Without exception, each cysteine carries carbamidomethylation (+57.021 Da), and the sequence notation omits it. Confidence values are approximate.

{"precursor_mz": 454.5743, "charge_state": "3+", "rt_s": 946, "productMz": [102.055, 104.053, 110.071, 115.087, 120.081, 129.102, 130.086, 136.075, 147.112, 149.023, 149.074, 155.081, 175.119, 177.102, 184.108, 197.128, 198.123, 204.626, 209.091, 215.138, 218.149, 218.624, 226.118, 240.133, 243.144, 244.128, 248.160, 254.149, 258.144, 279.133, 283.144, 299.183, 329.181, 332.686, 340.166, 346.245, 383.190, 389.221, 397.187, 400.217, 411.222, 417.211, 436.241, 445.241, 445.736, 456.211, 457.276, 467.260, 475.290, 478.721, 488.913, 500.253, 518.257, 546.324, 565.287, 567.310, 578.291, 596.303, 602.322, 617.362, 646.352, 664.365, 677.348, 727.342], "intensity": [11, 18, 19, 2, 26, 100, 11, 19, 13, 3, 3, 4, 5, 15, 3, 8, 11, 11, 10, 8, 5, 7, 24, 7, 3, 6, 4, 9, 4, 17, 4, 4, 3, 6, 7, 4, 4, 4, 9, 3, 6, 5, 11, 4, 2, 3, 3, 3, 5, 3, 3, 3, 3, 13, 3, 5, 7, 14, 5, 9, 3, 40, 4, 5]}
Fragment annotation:
a1: 102.055
imm(M): 104.053
y1-H2O: 129.102
y1-NH3: 130.086
y1: 147.112
a2: 215.138
y2: 218.149
b4++: 243.144
a3: 329.181
y3: 346.245
internal AAEK: 400.217
y4-H2O: 457.276
b4-H2O: 467.260
y4: 475.290
y5: 546.324
b5-H2O: 596.303
y6: 617.362
b6-H2O: 727.342
Best match: ELNKEMAAEKAK (confidence 99%)
Formula: C57H100N16O20S; Calculated monoisotopic mass: 1360.7021 Da; Mass error: -0.7 ppm; Intensity explained: 39%; Bonds covered: 7 of 11; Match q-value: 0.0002; Species: Homo sapiens; Precursor neutral mass: 1360.701 Da; Order not shown by the fragments: E1-K4, E5-M6

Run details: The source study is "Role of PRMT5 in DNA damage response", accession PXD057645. Species of origin: Homo sapiens. The study examines PRMT5, a symmetric arginine dimethyltransferase, and its interacting nuclear and mitochondrial proteins in human cells, and evaluates arginine methylation of these partners. The sample: treatment: untreated. Protein digestion was performed with trypsin. Tandem mass spectra were obtained on Orbitrap Exploris 240 by means of HCD fragmentation.